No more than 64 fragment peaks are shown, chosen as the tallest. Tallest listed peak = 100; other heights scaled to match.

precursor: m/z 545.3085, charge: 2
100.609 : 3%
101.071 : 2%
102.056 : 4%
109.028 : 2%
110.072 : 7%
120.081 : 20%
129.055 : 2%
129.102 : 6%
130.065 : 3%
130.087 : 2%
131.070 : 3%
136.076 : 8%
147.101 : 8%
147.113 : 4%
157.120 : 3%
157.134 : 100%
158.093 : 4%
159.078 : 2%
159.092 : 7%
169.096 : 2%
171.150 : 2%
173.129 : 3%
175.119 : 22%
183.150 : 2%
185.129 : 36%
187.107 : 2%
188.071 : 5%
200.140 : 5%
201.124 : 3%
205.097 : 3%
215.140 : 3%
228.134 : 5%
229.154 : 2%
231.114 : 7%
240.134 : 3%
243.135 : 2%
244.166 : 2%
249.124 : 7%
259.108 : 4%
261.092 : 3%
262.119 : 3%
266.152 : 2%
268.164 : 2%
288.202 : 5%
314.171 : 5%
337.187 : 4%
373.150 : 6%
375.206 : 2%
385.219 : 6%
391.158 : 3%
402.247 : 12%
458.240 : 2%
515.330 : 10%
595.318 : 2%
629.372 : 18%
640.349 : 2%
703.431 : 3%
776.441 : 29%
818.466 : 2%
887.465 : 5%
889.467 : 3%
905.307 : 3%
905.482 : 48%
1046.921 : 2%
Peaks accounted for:
102.056 immonium E
120.081 immonium F
157.134 a2
158.093 y1-17
175.119 y1
185.129 b2
200.140 int. NI-28
215.140 int. IE-28
228.134 int. NI
243.135 int. IE
262.119 int. FN
288.202 y2
314.171 b3
385.219 y3-17
402.247 y3
515.330 y4
629.372 y5
776.441 y6
887.465 y7-18
905.482 y7
ID: AIEFNINIR
Conf.: 99%
Runners-up: nothing close
Calculated mass: 1088.5978 Da | Share of listed intensity explained: 69% | Bonds covered: 7 of 8 | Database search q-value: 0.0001 | Source protein: Flagellar associated protein (CHLRE_03g146587v5, A8J2V7) | Residues: 45-53 | Taxon: Chlamydomonas reinhardtii | Order not shown by the fragments: A1-I2

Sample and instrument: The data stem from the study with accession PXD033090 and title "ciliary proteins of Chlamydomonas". The sample material stems from Chlamydomonas reinhardtii. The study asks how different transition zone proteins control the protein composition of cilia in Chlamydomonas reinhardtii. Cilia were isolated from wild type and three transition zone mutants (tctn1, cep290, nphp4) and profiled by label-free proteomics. Sample details: strain: 21gr (CC-1690, mt+); genotype: wild type; material: cilia. Proteins were subjected to digestion with trypsin. Instrument used: Q Exactive HF. Fragmentation used: HCD.